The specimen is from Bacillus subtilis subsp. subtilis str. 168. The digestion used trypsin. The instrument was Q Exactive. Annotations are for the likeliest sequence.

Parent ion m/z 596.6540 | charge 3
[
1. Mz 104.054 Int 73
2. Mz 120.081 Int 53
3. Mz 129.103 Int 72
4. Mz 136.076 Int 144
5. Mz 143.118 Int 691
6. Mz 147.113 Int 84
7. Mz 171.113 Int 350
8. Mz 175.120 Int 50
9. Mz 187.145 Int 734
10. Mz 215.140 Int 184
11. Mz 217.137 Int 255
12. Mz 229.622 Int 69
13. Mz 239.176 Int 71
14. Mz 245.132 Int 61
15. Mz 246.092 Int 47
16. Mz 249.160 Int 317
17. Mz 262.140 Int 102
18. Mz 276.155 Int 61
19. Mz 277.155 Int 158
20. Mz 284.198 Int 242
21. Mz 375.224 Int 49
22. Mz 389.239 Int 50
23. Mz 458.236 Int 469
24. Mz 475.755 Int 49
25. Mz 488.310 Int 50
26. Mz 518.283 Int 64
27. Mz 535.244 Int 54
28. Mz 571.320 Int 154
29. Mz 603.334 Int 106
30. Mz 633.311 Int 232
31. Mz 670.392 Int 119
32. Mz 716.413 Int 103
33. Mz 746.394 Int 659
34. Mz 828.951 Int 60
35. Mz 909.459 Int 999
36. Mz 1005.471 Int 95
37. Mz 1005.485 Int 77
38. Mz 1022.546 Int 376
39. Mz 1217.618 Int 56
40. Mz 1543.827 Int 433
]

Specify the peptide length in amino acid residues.
Its length is 15 residues.

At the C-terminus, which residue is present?
R (arginine).

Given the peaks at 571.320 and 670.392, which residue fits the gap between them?
The step is 99.072; valine (V) has residue mass 99.068 and matches it.

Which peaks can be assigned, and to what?
y_1 +R	175.120
y_4 +PGE	458.236
y_4^2	229.622
y_5 +I	571.320
y_6 +V	670.392
y_13	1543.827
b_2 +ML	245.132
b_8	1005.485
a_2	217.137
immonium M	104.054
immonium F	120.081

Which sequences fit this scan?
1) MLVDRFNELVIPGER 99%

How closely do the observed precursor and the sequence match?
Compared with the calculated m/z (596.6539), the error amounts to +0.1 ppm.

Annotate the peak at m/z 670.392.
m/z 670.392 is assigned as y_6, that is, the last 6 residues (VIPGER), charge 1+.

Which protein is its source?
Uncharacterized ABC transporter ATP-binding protein YfmR (yfmR, O06476), residues 332 to 346.

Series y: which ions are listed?
y1, y4, y5, y6 and y13.